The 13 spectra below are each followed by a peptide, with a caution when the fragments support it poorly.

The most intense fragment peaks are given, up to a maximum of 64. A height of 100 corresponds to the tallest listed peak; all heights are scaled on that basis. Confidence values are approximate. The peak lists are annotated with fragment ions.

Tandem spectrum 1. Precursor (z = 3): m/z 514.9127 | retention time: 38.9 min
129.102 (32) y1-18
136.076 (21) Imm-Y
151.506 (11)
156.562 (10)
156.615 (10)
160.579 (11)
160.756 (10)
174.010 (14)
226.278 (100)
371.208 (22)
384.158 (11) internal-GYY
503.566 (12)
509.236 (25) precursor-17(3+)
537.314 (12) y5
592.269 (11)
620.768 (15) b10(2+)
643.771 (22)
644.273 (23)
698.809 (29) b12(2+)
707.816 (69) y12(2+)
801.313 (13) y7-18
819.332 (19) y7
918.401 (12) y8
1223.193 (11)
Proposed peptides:
- KGYYIVDEPHGVK, carrying a calcium ion in place of two protons (+37.947 Da) at an undetermined site, strong
From protein: glutamate--tRNA ligase (CHLRE_11g467547v5, A8JF35)
Protein's organism: Chlamydomonas reinhardtii
Observed mass: 1541.716 Da

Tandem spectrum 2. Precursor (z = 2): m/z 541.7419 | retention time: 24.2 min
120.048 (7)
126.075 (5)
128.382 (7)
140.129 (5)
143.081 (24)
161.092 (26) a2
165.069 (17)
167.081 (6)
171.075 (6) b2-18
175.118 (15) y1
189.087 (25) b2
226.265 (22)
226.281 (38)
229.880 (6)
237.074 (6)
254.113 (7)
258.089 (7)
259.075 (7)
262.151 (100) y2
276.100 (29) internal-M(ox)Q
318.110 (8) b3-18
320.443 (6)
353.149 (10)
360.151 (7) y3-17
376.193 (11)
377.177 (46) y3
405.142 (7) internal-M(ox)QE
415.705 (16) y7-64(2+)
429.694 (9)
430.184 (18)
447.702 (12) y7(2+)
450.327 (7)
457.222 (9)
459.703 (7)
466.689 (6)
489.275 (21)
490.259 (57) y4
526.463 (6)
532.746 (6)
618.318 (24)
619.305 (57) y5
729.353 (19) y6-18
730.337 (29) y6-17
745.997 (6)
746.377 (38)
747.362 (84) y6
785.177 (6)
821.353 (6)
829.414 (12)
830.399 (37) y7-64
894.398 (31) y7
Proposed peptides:
- STM(ox)QELN(deam)SR, very strong
From protein: Keratin, type I cytoskeletal 9 (KRT9, P35527)
Protein's organism: Homo sapiens
Observed mass: 1081.469 Da

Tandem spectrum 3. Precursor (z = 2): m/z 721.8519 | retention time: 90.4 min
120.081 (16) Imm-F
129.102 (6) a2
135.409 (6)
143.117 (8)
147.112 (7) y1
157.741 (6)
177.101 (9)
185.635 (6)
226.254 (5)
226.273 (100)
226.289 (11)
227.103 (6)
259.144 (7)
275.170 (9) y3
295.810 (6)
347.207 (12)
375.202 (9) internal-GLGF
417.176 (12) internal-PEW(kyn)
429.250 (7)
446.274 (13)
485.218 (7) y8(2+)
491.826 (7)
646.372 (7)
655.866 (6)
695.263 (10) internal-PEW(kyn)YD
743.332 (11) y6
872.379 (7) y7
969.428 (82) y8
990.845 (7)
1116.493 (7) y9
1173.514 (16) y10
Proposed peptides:
- VGLGFPEW(kyn)YDAGK, strong
Observed mass: 1441.689 Da

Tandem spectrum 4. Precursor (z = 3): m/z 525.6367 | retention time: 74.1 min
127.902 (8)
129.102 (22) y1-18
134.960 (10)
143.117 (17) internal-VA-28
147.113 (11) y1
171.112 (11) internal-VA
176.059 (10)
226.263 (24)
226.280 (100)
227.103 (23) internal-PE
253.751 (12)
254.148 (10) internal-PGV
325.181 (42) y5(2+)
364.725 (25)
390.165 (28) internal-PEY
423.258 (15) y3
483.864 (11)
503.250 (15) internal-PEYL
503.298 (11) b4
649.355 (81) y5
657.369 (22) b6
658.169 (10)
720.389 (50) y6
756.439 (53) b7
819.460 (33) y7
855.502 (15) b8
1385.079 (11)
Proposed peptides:
- KLW(kyn)APGVVAPEYLK, strong
Observed mass: 1573.888 Da

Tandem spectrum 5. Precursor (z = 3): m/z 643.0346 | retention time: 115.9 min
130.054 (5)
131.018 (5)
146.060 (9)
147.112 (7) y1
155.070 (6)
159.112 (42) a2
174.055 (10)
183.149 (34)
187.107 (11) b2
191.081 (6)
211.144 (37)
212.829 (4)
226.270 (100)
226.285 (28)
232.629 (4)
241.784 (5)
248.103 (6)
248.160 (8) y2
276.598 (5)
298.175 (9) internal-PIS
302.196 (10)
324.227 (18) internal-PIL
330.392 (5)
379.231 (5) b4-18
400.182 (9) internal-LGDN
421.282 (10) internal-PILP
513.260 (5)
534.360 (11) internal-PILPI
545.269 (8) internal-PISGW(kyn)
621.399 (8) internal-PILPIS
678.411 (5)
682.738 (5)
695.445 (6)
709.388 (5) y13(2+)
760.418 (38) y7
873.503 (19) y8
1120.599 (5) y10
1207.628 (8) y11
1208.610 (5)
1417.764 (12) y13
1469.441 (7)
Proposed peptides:
- SVPILPISGW(kyn)LGDNLITK, weak
Observed mass: 1926.082 Da

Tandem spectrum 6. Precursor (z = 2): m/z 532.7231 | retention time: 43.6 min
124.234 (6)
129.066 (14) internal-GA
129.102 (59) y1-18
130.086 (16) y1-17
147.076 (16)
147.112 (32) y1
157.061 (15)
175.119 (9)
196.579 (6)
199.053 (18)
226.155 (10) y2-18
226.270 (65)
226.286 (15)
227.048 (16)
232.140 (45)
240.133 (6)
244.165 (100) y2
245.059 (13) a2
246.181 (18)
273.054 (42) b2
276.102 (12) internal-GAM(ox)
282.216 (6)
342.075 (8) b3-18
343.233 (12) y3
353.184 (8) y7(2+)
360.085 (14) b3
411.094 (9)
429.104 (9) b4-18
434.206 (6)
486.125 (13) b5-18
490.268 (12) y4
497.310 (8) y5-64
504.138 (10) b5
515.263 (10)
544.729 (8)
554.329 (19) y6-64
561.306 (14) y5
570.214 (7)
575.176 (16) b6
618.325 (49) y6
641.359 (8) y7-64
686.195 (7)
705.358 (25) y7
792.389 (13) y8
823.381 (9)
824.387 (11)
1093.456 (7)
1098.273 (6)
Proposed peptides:
- C(pyrocam)ESSGAM(ox)VPK, moderate
Observed mass: 1063.432 Da

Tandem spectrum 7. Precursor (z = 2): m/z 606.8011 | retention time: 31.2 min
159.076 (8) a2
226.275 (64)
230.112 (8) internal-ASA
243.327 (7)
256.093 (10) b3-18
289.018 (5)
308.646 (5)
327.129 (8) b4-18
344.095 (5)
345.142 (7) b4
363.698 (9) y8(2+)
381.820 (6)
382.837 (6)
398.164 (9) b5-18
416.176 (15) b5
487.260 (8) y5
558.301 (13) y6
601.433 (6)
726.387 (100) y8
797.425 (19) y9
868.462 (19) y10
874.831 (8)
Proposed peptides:
- DASAAAPAAPSGGR(me), very weak
Observed mass: 1211.588 Da

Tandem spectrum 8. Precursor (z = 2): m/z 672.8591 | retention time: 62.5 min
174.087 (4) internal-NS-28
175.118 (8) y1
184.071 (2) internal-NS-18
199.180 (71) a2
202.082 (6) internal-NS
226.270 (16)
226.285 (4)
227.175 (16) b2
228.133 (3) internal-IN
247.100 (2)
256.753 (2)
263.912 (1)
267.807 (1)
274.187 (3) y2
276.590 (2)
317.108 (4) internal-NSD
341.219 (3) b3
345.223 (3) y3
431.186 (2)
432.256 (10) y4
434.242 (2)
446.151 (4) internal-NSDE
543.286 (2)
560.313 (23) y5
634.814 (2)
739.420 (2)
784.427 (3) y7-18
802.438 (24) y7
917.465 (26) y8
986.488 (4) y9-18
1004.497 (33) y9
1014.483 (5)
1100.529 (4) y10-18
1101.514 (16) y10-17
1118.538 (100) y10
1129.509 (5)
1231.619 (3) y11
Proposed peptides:
- LINSDEIQSAVR, very strong
From protein: Large ribosomal subunit protein uL4 C-terminal domain-containing protein (CHLRE_09g397697v5, A8J0I0)
Protein's organism: Chlamydomonas reinhardtii
Observed mass: 1343.704 Da

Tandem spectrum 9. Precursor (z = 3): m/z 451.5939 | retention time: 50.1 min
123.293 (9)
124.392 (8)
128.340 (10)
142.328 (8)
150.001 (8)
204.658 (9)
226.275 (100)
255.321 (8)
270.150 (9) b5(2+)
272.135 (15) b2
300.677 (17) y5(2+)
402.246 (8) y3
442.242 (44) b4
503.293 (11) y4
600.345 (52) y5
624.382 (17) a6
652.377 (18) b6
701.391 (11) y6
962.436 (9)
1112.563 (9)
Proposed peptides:
- RN(deam)AVPITPTLNR, strong
From protein: Alpha-S2-casein (CSN1S2, P02663)
Protein's organism: Bos taurus
Observed mass: 1351.760 Da

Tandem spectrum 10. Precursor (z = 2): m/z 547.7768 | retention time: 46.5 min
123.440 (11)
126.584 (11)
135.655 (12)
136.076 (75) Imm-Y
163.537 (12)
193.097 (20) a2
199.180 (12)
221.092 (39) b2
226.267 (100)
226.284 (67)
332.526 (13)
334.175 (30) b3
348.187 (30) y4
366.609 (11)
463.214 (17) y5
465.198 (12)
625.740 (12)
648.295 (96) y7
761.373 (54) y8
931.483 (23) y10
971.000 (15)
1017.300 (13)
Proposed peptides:
- YGLIGQN(deam)GSGK, very strong
From protein: ABC transporter domain-containing protein (CHLRE_11g467781v5, A0A2K3D802)
Protein's organism: Chlamydomonas reinhardtii
Observed mass: 1093.539 Da

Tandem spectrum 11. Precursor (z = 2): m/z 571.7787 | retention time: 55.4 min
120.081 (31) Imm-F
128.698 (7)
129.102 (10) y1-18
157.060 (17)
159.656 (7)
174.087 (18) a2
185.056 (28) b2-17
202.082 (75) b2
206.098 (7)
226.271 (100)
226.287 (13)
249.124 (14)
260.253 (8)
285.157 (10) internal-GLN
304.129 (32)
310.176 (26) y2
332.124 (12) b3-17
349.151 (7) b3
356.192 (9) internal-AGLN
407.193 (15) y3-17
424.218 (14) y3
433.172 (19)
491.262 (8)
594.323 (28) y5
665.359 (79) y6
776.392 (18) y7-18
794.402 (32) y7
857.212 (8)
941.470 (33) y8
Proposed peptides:
- SNFEAGLNYK, very strong
From protein: isoleucine--tRNA ligase (CHLRE_16g651750v5, A8J9F3)
Protein's organism: Chlamydomonas reinhardtii
Observed mass: 1141.543 Da

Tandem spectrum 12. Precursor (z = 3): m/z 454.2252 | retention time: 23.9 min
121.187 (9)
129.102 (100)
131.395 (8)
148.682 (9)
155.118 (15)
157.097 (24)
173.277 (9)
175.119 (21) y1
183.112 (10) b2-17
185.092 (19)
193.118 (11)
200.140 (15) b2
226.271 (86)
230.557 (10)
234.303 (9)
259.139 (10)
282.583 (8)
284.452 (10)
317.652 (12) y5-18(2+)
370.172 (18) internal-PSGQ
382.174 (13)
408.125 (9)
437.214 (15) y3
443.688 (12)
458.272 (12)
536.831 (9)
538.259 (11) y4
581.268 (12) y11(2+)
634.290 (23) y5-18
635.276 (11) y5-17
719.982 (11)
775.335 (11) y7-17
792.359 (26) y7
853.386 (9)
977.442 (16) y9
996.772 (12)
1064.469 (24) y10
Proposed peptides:
- KAPSGQGT(-h2o)NTFDR, moderate
- KAPSGQGTNT(-h2o)FDR, very weak
These differ only in where the modification sits.
From protein: Small ribosomal subunit protein uS10 domain-containing protein (CHLRE_16g660150v5, A0A2K3CTK0)
Protein's organism: Chlamydomonas reinhardtii
Observed mass: 1359.654 Da

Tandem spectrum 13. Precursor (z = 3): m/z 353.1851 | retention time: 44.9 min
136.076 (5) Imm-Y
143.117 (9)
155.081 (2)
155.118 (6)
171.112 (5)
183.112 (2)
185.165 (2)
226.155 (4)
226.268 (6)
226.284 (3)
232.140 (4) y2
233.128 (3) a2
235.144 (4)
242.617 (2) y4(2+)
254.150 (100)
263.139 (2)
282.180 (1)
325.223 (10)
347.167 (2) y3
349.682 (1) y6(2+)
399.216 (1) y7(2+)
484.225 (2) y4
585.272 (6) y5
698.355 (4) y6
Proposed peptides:
- PYVITHDGR, very strong
From protein: 40S ribosomal protein S4 (CHLRE_06g308250v5, A8IMP6)
Protein's organism: Chlamydomonas reinhardtii
Observed mass: 1056.533 Da

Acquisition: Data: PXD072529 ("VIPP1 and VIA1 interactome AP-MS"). The study covers Synechocystis sp. PCC 6803 and Chlamydomonas reinhardtii. The sample: extract: co-immunoprecipitation eluate, in-gel trypsin digest. enzyme=trypsin. Fragment ions were generated by HCD.